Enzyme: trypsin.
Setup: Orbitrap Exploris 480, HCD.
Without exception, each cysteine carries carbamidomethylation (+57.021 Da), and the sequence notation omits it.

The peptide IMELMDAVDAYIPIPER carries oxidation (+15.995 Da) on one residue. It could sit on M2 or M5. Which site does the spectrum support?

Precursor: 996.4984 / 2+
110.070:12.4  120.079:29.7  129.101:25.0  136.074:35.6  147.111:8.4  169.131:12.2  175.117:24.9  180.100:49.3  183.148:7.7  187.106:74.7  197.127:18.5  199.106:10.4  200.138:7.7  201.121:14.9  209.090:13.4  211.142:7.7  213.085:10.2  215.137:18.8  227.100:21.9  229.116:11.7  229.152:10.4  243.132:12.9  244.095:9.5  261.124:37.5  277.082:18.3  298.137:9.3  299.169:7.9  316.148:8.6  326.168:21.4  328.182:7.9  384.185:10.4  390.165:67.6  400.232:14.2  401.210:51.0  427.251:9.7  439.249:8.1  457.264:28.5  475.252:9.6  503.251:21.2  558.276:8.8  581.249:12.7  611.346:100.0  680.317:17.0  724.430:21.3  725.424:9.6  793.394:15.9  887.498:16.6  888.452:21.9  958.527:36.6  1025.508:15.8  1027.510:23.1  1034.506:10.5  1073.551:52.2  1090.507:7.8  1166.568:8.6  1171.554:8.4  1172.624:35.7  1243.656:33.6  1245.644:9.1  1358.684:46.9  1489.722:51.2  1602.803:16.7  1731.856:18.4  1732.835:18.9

Localization to M2 is in line with b2 at 261.124, b3 at 390.165 and y13 at 1489.722; localization to M5 is not. Modification site M2, peptide IM[Oxidation]ELMDAVDAYIPIPER.

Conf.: 0.99
Identified fragments: 136.074 imm(Y), 175.117 y1, 183.148 int(IP-CO), 197.127 b2-CH4SO, 199.106 int(PE-CO), 209.090 int(PE-H2O), 211.142 int(IP), 215.137 int(EL-CO), 227.100 int(PE), 243.132 int(EL), 261.124 b2, 277.082 int(M[Oxidation]E), 326.168 b3-CH4SO, 384.185 y3-NH3, 390.165 b3, 401.210 y3, 439.249 b4-CH4SO, 475.252 a4, 503.251 b4, 611.346 y5, 724.430 y6, 793.394 y14-NH3++, 887.498 y7, 958.527 y8, 1073.551 y9, 1172.624 y10, 1243.656 y11, 1358.684 y12, 1489.722 y13, 1602.803 y14, 1731.856 y15